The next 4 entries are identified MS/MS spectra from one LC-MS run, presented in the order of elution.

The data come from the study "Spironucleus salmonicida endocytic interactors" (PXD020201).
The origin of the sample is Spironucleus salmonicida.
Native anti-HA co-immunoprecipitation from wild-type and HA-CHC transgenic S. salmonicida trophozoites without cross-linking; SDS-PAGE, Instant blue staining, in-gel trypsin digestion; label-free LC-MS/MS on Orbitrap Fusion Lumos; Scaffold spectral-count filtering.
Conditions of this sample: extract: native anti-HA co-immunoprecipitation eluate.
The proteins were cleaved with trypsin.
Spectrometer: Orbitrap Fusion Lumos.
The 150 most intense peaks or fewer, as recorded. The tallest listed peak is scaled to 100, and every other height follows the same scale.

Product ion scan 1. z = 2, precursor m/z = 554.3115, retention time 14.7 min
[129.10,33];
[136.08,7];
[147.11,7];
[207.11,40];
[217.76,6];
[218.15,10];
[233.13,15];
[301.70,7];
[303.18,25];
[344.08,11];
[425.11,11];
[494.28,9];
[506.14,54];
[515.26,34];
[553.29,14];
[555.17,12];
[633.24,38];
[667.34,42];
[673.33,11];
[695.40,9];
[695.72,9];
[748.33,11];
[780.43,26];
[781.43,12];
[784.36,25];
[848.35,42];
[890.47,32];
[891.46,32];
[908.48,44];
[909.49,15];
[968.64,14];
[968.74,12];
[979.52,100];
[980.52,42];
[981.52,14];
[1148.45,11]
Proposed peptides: {"KAQINTYAAK": "confident"}
Matched intensity: 50%
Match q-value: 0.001
Taxon: Spironucleus salmonicida
What each peak is: y(1) +K = 147.11 | y(2) +A = 218.15 | y(6) = 667.34 | y(7) +I = 780.43 | y(8) +Q = 908.48 | y(9) +A = 979.52 | b(8) = 890.47 | y(1)-H2O = 129.10 | y(8)-NH3 = 891.46 | Y immonium = 136.08 | y(7) M+1 = 781.43 | y(8) M+1 = 909.49 | y(9) M+1 = 980.52 | y(9) M+2 = 981.52

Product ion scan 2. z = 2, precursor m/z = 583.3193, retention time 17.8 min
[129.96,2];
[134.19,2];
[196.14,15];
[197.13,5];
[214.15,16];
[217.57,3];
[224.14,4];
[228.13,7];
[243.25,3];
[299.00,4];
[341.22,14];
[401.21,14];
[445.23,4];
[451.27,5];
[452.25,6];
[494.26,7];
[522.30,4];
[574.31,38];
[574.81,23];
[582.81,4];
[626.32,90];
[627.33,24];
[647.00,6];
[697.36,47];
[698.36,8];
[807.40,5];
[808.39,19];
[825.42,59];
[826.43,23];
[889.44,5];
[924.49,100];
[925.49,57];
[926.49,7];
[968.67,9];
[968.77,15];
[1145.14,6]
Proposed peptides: {"QIVQAPQPER": "confident"}
Matched intensity: 86%
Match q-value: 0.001
Taxon: Spironucleus salmonicida
What each peak is: y(3) +PER = 401.21 | y(5) +PQ = 626.32 | y(6) +A = 697.36 | y(7) +Q = 825.42 | y(8) +V = 924.49 | b(3) +QIV = 341.22 | y(7)-H2O = 807.40 | y(7)-NH3 = 808.39 | b(2)-H2O = 224.14 | b(4)-H2O = 451.27 | b(4)-NH3 = 452.25 | b(5)-H2O = 522.30 | a(2) = 214.15 | parent-H2O^2 = 574.31 | VQ internal = 228.13 | parent-H2O^2 M+1 = 574.81 | y(5) M+1 = 627.33 | y(6) M+1 = 698.36 | y(7) M+1 = 826.43 | y(8) M+1 = 925.49 | y(8) M+2 = 926.49

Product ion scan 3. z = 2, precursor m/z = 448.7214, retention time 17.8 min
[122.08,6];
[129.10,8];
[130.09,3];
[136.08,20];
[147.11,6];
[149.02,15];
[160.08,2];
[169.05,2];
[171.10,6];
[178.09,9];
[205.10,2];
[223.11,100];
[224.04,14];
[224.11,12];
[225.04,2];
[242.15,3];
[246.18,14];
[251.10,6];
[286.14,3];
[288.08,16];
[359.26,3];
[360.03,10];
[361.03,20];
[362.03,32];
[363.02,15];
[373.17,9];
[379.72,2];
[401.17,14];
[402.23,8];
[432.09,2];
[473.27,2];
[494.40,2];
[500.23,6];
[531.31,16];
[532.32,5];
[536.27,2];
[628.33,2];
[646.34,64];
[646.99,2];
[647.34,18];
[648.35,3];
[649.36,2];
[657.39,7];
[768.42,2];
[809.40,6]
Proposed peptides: {"SYDGDIVK": "confident"}
Matched intensity: 63%
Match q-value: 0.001
Taxon: Spironucleus salmonicida
What each peak is: y(1) +K = 147.11 | y(2) +V = 246.18 | y(3) +I = 359.26 | y(5) +GD = 531.31 | y(6) +D = 646.34 | y(7) +Y = 809.40 | b(2) +SY = 251.10 | y(1)-H2O = 129.10 | y(1)-NH3 = 130.09 | y(6)-H2O = 628.33 | a(2) = 223.11 | GDI internal = 286.14 | DGD internal = 288.08 | DGDI internal = 401.17 | Y immonium = 136.08 | a(2) M+1 = 224.11 | y(5) M+1 = 532.32 | y(6) M+1 = 647.34 | y(6) M+2 = 648.35

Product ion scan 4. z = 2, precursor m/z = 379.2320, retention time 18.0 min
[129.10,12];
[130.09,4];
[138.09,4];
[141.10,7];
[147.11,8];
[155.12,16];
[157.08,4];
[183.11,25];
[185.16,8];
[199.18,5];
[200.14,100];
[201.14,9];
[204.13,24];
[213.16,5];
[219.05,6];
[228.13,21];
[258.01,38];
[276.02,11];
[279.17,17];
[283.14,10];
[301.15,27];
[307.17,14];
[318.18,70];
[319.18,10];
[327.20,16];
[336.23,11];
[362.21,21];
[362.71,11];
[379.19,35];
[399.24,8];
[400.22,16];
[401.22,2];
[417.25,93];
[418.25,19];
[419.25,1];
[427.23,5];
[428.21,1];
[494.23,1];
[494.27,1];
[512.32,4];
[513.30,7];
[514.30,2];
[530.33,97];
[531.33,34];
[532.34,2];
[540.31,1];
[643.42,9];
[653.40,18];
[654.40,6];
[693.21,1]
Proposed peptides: {"NLIVNGK": "confident"}
Matched intensity: 69%
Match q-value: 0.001
What each peak is: y(1) +K = 147.11 | y(2) +G = 204.13 | y(3) +N = 318.18 | y(4) +V = 417.25 | y(5) +I = 530.33 | y(6) +L = 643.42 | b(2) +NL = 228.13 | y(1)-H2O = 129.10 | y(1)-NH3 = 130.09 | y(3)-NH3 = 301.15 | y(4)-H2O = 399.24 | y(4)-NH3 = 400.22 | y(5)-NH3 = 513.30 | a(2) = 200.14 | IV-CO internal = 185.16 | IV internal = 213.16 | IVN internal = 327.20 | a(2) M+1 = 201.14 | y(3) M+1 = 319.18 | y(4)-NH3 M+1 = 401.22 | y(4) M+1 = 418.25 | y(4) M+2 = 419.25 | y(5)-NH3 M+1 = 514.30 | y(5) M+1 = 531.33 | y(5) M+2 = 532.34